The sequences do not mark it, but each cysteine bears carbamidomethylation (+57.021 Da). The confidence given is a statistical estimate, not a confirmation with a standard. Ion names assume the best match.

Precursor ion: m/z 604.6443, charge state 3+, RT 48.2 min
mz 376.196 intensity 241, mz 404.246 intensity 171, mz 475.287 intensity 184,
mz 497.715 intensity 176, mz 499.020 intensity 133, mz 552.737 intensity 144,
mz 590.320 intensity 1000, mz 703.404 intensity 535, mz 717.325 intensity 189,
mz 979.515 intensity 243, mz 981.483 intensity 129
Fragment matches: 404.25 y4 | 475.29 y5 | 590.32 y6 | 703.40 y7 | 979.52 y9
Peptide: DLFLNTEEFIDAVASK (strong, 90%)
Modifications: none
Calculated monoisotopic mass: 1810.8989 Da
Matched intensity: 68%
Precursor neutral mass: 1810.911 Da
Residues the ladder does not order: D1-E7, E8-F9, V13-K16

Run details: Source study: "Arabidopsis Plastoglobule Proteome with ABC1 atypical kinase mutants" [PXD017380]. The sample was sourced from Arabidopsis thaliana. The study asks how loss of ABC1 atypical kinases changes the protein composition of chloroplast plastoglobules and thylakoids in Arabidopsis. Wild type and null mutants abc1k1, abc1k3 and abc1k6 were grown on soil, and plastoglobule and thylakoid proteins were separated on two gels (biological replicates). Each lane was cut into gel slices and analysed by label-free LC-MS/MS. Conditions of this sample: strain: Col-0; time: 2.5 weeks growth; medium: soil, 16 hour photoperiod. For digestion, trypsin was used. Source instrument: Q Exactive.